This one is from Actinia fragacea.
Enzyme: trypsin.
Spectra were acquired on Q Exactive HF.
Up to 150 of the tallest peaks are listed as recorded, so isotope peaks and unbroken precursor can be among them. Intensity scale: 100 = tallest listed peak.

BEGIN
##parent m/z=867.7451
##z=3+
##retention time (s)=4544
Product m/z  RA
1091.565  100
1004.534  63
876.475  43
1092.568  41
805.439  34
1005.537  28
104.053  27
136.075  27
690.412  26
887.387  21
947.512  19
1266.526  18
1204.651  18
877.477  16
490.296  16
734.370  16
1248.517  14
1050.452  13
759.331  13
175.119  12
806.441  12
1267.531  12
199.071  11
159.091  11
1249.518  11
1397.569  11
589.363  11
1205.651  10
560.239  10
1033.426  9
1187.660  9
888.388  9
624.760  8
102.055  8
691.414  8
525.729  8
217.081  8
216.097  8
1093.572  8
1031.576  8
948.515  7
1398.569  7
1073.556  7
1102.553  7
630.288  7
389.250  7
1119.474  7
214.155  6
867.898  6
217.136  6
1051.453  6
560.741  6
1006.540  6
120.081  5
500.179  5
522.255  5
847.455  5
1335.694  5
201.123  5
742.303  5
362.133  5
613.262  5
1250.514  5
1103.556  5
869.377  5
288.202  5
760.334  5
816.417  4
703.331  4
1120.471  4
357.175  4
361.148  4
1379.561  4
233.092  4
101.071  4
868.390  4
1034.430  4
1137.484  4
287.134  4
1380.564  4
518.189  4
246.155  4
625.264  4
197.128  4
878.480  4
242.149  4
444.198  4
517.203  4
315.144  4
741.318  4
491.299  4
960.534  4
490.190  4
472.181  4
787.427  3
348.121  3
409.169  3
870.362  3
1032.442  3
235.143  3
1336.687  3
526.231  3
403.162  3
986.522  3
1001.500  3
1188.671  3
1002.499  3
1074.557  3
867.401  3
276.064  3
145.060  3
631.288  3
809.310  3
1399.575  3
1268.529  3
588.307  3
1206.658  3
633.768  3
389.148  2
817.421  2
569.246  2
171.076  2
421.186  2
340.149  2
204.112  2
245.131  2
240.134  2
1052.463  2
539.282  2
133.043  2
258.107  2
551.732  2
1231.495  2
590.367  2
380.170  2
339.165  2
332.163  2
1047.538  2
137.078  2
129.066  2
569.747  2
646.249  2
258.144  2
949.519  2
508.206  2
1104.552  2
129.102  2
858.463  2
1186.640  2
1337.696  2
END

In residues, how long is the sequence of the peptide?
The peptide has 23 residues.

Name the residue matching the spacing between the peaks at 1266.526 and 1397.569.
That is a gap of 131.043, so it matches methionine (M) (residue mass 131.040).

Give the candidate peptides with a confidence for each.
QIDC[Carbamidomethyl]LEQYSEMISGAADTVTTLR
Certainty: confident, 99%
Competing matches: -

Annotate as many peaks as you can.
m/z 101.07: a1
m/z 102.06: E immonium
m/z 104.05: M immonium
m/z 129.07: internal-GA
m/z 133.04: C(cam) immonium
m/z 136.08: Y immonium
m/z 137.08: Y immonium isotope
m/z 145.06: internal-SG
m/z 175.12: y1
m/z 199.07: internal-SE-18
m/z 201.12: internal-IS
m/z 214.16: a2
m/z 216.10: internal-SGA
m/z 217.08: internal-SE
m/z 217.14: internal-MI-28
m/z 240.13: internal-ISG-18
m/z 242.15: b2
m/z 245.13: internal-MI
m/z 258.11: internal-EQ
m/z 258.14: internal-ISG
m/z 276.06: internal-DC[Carbamidomethyl]
m/z 287.13: internal-SGAA
m/z 288.20: y2
m/z 332.16: internal-MIS
m/z 339.17: b3-18
m/z 340.15: b3-17
m/z 348.12: internal-SEM
m/z 357.18: b3
m/z 389.15: internal-IDC[Carbamidomethyl]
m/z 389.25: y3
m/z 403.16: internal-C[Carbamidomethyl]LE
m/z 490.30: y4
m/z 491.30: y4 isotope
m/z 500.18: b4-17
m/z 517.20: b4
m/z 518.19: internal-DC[Carbamidomethyl]LE
m/z 589.36: y5
m/z 590.37: y5 isotope
m/z 613.26: b5-17
m/z 630.29: b5
m/z 631.29: b5 isotope
m/z 690.41: y6
m/z 691.41: y6 isotope
m/z 741.32: b6-18
m/z 742.30: b6-17
m/z 759.33: b6
m/z 760.33: b6 isotope
m/z 787.43: y7-18
m/z 805.44: y7
m/z 806.44: y7 isotope
m/z 858.46: y8-18
m/z 869.38: b7-18
m/z 870.36: b7-17
m/z 876.48: y8
m/z 877.48: y8 isotope
m/z 878.48: y8 2nd isotope
m/z 887.39: b7
m/z 888.39: b7 isotope
m/z 947.51: y9
m/z 948.52: y9 isotope
m/z 949.52: y9 2nd isotope
m/z 986.52: y10-18
m/z 1004.53: y10
m/z 1005.54: y10 isotope
m/z 1006.54: y10 2nd isotope
m/z 1032.44: b8-18
m/z 1033.43: b8-17
m/z 1034.43: b8-17 isotope
m/z 1050.45: b8
m/z 1051.45: b8 isotope
m/z 1052.46: b8 2nd isotope
m/z 1073.56: y11-18
m/z 1074.56: y11-18 isotope
m/z 1091.57: y11
m/z 1092.57: y11 isotope
m/z 1093.57: y11 2nd isotope
m/z 1119.47: b9-18
m/z 1120.47: b9-18 isotope
m/z 1137.48: b9
m/z 1186.64: y12-18
m/z 1204.65: y12
m/z 1205.65: y12 isotope
m/z 1206.66: y12 2nd isotope
m/z 1248.52: b10-18
m/z 1249.52: b10-18 isotope
m/z 1250.51: b10-18 2nd isotope
m/z 1266.53: b10
m/z 1267.53: b10 isotope
m/z 1268.53: b10 2nd isotope
m/z 1335.69: y13
m/z 1336.69: y13 isotope
m/z 1337.70: y13 2nd isotope
m/z 1379.56: b11-18
m/z 1380.56: b11-18 isotope
m/z 1397.57: b11
m/z 1398.57: b11 isotope
m/z 1399.58: b11 2nd isotope

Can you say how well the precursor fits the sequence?
Theoretical m/z 867.7439; mass error +1.4 ppm.

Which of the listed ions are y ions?
y1, y2, y3, y4, y5, y6, y7, y8, y9, y10, y11, y12 and y13.